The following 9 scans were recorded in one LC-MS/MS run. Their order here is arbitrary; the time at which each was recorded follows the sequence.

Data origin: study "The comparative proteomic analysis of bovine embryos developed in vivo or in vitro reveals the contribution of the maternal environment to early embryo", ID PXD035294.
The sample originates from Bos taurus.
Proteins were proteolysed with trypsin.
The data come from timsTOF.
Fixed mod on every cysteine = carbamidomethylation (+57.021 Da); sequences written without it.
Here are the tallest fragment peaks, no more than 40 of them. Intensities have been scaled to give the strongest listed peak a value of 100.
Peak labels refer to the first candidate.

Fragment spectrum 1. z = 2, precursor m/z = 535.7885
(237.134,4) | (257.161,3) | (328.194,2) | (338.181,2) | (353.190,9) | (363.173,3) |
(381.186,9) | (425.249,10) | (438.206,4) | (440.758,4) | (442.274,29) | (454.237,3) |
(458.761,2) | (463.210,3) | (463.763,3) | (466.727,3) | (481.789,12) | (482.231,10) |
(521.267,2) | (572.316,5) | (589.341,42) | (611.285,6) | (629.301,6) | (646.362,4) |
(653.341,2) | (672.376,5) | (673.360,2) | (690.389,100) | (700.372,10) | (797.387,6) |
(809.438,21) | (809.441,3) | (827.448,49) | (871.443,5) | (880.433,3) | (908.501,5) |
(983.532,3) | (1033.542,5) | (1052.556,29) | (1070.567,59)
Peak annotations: y4 442.27, y5 +F 589.34, y6 +T 690.39, y7 +H 827.45, y8²⁺ +V 463.76, y9 +G 983.53, b4 381.19, b5 +T 482.23, b6 +F 629.30, b8 +PA 797.39, y2-NH3 257.16, y3-NH3 328.19, y4-NH3 425.25, y5-NH3 572.32, y6-H2O 672.38, y6-NH3 673.36, y7-H2O 809.44, y8-H2O 908.50, b4-H2O 363.17, b6-H2O 611.29, a4 353.19, a5 454.24, precursor 1070.57, internal-VH 237.13, internal-VHT 338.18
Best hit: SGVHTFPAVR 0.99
Elution time: 18.6 minutes

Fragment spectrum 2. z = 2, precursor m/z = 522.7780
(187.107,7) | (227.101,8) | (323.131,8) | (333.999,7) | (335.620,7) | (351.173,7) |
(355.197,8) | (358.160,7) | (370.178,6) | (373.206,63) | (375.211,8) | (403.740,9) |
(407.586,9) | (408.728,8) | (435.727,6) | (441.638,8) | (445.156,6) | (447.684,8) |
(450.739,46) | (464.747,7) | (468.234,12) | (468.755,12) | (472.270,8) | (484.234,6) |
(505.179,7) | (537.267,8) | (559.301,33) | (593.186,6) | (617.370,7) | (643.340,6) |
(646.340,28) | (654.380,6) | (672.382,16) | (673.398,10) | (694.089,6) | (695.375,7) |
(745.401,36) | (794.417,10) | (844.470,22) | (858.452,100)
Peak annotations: y3 +PEK 373.21, y4 +V 472.27, y5 +S 559.30, y6 +L 672.38, y8 +GE 858.45, b2 +SV 187.11, y3-H2O 355.20, y6-H2O 654.38, b5-H2O 468.23, internal-PE 227.10
Best hit: SVGELSVPEK 0.99
Elution time: 30.1 minutes

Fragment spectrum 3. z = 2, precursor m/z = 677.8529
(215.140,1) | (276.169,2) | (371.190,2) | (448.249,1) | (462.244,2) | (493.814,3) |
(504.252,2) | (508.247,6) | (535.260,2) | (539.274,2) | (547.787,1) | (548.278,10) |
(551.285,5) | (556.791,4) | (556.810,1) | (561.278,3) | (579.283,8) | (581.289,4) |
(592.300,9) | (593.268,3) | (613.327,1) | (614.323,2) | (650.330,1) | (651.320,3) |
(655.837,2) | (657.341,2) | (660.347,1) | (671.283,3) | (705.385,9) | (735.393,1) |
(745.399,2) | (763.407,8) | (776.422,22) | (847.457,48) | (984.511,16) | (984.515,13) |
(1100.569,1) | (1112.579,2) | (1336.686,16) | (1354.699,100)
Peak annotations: y2 +TR 276.17, y4 +TA 448.25, y6 +GS 592.30, y7 +L 705.39, y8 +A 776.42, y9 +A 847.46, y10 +H 984.52, y11 +Q 1112.58, y11²⁺ 556.79, y12²⁺ +L 613.33, b3 +ELQ 371.19, b4 +H 508.25, b5 +A 579.28, b6 +A 650.33, b7 +L 763.41, y11-H2O²⁺ 547.79, y11-NH3²⁺ 548.28, b5-H2O 561.28, b7-H2O 745.40, a2 215.14, precursor 1354.70
Best hit: ELQHAALGSTATR 0.99
Elution time: 13.7 minutes

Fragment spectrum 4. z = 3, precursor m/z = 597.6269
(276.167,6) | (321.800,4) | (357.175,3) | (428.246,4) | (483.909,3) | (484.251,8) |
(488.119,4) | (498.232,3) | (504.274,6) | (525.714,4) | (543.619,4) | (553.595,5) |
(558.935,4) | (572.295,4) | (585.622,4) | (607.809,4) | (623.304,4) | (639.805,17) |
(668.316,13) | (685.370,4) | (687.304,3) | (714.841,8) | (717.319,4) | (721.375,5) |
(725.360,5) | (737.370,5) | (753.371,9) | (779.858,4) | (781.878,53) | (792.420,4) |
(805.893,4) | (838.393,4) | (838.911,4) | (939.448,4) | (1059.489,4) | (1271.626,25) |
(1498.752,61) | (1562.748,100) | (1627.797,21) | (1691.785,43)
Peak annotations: y2 +TR 276.17, y4 +VE 504.27, y11²⁺ 639.81, y12²⁺ +G 668.32, y14²⁺ +GL 753.37, y15 +G 1562.75, y15²⁺ 781.88, y16 +E 1691.79, b8 717.32, y11-CH4SO²⁺ 607.81, y12-CH4SO 1271.63, y15-CH4SO 1498.75, y16-CH4SO 1627.80, internal-EGGL 357.18
Best hit: VEGGLGGM[Oxidation]LDRADVETR 0.99
Elution time: 36.3 minutes

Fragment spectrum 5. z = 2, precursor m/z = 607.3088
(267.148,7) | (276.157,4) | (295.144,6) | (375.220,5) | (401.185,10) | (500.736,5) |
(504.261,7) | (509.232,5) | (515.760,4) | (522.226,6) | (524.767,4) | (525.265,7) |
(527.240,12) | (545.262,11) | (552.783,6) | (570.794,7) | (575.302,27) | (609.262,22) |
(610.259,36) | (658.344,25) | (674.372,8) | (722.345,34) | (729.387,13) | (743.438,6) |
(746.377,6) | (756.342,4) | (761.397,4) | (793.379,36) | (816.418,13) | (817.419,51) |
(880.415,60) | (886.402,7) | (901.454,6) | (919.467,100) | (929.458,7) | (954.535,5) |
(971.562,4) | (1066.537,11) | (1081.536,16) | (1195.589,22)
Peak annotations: y2 +EK 276.16, y3 +V 375.22, y4 +E 504.26, y5 +A 575.30, y6 +V 674.37, y7 +S 761.40, y9 +TG 919.47, y10 +F 1066.54, b2 +FF 295.14, y9-H2O 901.45, y10-H2O²⁺ 524.77, y10-NH3²⁺ 525.27, b5-H2O 522.23, a2 267.15
Best hit: FFTGSVAEVEK 0.99
Further peaks fit a co-eluting peptide: MSLSALSEM[Oxidation]AR, charge 2, m/z 606.29; its peaks: y5 609.26, y6 722.35, y7 793.38, y8 880.42
Elution time: 44.3 minutes

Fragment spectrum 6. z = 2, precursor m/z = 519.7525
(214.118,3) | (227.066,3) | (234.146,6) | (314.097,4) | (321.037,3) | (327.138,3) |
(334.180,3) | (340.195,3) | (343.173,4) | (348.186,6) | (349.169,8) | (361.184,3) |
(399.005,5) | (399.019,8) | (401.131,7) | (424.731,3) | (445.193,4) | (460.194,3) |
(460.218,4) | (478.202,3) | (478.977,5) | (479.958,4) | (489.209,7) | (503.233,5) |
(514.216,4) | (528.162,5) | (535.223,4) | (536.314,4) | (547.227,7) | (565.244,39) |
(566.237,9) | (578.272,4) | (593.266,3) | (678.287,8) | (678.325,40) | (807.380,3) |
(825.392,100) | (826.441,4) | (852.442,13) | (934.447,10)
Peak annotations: y2 +SK 234.15, y3 +D 349.17, y5 +SE 565.24, y6 +L 678.33, y7 +F 825.39, b2 +NV 214.12, b3 +F 361.18, y4-H2O 460.19, y5-H2O 547.23, y7-H2O 807.38, b3-H2O 343.17, internal-LSED 445.19
Best hit: NVFLSEDSK 0.99
Elution time: 26.6 minutes

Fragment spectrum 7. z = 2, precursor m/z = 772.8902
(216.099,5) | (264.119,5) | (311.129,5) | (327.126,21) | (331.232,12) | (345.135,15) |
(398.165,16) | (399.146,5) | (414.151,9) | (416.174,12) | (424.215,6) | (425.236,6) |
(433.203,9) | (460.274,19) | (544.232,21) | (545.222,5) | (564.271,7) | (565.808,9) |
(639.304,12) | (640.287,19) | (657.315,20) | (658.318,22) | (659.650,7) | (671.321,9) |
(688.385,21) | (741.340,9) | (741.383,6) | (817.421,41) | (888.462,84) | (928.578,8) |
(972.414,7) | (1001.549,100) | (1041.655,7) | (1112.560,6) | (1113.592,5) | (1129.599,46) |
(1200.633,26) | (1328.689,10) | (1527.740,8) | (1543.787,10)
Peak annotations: y3 +ALK 331.23, y4 +E 460.27, y6 +DI 688.39, y7 +E 817.42, y8 +A 888.46, y9 +L 1001.55, y10 +Q 1129.60, y11 +A 1200.63, y12 +Q 1328.69, b3 +DTQ 345.14, b4 +A 416.17, b5 +Q 544.23, b6 +L 657.32, b9 +AED 972.41, y10-NH3 1112.56, b3-H2O 327.13, b4-H2O 398.17, b4-NH3 399.15, b6-H2O 639.30, b6-NH3 640.29
Best hit: DTQAQLAEDIEALK 0.99
Elution time: 71.8 minutes

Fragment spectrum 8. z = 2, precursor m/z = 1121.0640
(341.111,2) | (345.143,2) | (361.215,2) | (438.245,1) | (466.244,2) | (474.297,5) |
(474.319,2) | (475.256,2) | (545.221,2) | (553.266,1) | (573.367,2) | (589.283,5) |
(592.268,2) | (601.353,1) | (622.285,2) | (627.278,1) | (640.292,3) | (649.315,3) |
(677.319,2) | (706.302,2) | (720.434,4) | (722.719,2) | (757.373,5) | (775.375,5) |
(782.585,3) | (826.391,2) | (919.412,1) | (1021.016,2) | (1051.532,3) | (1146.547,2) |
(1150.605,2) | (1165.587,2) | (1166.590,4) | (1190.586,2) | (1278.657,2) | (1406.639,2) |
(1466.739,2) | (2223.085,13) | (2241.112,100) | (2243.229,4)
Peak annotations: y3 +VSR 361.22, y4 +L 474.30, y5 +V 573.37, y6 +F 720.43, y9 +SED 1051.53, y10 +N 1165.59, y11 +L 1278.66, y13 +ST 1466.74, y19²⁺ 1021.02, b6 589.28, b8 +SV 775.38, b12 1190.59, b14 +SE 1406.64, b8-H2O 757.37, precursor 2241.11
Best hit: ISVSSDSVSTLNSEDFVLVSR 0.99
Elution time: 77.1 minutes

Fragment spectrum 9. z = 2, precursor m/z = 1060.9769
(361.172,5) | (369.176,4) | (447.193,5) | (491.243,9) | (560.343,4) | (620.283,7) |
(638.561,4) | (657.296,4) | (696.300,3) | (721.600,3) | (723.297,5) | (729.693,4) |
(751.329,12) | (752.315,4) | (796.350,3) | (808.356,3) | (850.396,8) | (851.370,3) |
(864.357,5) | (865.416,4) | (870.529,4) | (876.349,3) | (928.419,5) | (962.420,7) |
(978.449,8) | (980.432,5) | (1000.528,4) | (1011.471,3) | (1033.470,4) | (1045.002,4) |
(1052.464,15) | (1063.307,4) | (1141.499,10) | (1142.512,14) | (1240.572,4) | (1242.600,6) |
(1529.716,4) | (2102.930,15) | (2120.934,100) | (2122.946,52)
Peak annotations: y4 491.24, y5 +E 620.28, y6 +M 751.33, y7 +V 850.40, y8 +Q 978.45, y9 +Y 1141.50, y10 +V 1240.57, b4 447.19, b6 +FE 723.30, b9 +GTV 980.43, b9-H2O 962.42, precursor-NH3²⁺ 1052.46, precursor 2120.93
Best hit: IMDSFEGTVYQVMEESQK 0.99
Elution time: 83.8 minutes